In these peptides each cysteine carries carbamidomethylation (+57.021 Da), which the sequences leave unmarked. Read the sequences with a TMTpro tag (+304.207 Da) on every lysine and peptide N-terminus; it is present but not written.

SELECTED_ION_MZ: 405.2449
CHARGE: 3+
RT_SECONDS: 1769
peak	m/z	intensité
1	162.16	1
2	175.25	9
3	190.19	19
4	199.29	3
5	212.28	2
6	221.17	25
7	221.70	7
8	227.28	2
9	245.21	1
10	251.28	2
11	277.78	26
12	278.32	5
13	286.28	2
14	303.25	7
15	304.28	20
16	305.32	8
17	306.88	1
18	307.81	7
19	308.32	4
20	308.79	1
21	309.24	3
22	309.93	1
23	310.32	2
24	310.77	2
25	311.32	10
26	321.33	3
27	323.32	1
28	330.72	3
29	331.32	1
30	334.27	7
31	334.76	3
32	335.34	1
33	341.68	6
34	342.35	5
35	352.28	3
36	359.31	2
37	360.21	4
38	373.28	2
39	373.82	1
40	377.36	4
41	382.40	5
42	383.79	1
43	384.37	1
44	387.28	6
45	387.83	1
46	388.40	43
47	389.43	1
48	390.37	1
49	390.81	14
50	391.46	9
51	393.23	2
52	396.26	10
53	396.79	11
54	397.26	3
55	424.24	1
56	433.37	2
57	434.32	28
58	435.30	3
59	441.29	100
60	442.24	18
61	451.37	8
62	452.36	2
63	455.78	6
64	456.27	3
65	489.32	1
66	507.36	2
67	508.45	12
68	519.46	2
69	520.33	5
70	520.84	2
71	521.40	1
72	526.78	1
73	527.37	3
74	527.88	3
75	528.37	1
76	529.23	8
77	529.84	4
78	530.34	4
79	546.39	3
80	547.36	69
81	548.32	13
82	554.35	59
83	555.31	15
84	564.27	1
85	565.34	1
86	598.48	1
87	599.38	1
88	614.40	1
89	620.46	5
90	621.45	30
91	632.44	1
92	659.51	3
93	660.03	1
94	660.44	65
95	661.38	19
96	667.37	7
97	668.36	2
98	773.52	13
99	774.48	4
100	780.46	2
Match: ELLIHER (0.99)
Mods: only the fixed ones | Formula: C48[13C]7H93N13[15N]2O15 | Error: -1.8 ppm | Stretches of unproven order: none
What each peak is: 175.25 (y1), 221.17 (y3++), 277.78 (y4++), 304.28 (y2), 334.27 (y5++), 387.28 (b4++), 390.81 (y6++), 434.32 (b1), 435.30 (b1 iso1), 441.29 (y3), 442.24 (y3 iso1), 520.33 (b6++), 547.36 (b2), 548.32 (b2 iso1), 554.35 (y4), 555.31 (y4 iso1), 660.44 (b3), 661.38 (b3 iso1), 667.37 (y5), 668.36 (y5 iso1), 773.52 (b4), 774.48 (b4 iso1)

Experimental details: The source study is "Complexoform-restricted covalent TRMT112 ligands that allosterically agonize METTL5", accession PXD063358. This one is from Homo sapiens. Sample conditions: strain: Ramos; material: cells; extract: streptavidin enrichment of probe-labelled proteins (protein-directed ABPP); method: TMT multiplex, MS3, Orbitrap; multiplexed conditions: DMSO or competitors FWG-1A, FWG-1B, FWG-2A, FWG-2B (50 µM, 3 h) followed by alkyne probes FWG-3A, FWG-3B, FWG-4A, FWG-4B (10 µM, 1 h); fraction: 05. Digestion was done with trypsin. How were the ions fragmented? By CID. Low-resolution MS/MS; allow 0.5 m/z on fragment masses.